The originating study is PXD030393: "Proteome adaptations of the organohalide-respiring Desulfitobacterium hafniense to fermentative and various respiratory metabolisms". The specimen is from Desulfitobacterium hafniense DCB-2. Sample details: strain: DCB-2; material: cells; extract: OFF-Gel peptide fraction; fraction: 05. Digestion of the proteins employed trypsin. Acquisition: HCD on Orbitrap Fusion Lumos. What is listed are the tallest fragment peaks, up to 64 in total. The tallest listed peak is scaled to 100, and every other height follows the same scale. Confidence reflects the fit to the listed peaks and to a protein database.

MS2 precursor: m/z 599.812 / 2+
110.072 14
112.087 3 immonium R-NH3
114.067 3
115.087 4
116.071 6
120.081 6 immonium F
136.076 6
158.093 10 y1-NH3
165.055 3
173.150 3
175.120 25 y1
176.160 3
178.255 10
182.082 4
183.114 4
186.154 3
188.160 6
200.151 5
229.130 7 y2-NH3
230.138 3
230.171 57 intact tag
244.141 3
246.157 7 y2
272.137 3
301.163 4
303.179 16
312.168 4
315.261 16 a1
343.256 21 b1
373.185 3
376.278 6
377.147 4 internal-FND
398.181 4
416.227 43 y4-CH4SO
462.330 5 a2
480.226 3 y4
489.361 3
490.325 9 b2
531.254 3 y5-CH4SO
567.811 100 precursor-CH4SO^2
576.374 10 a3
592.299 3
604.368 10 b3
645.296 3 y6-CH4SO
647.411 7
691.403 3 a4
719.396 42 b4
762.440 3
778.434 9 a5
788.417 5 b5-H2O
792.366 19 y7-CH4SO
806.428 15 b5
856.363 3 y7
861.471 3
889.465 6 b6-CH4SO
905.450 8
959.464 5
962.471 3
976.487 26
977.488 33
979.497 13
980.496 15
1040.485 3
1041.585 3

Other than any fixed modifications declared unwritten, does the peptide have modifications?
Yes: a TMT 6/10/11-plex tag on the N-terminus and oxidation on M6.

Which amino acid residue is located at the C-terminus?
Arginine, i.e. R.

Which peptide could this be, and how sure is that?
- (+229.16)-IFNDSM(+15.99)AR (99%)

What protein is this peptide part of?
S-adenosyl-L-methionine-dependent methyltransferase (Dhaf_1131, B8FZW7), residues 26 to 33.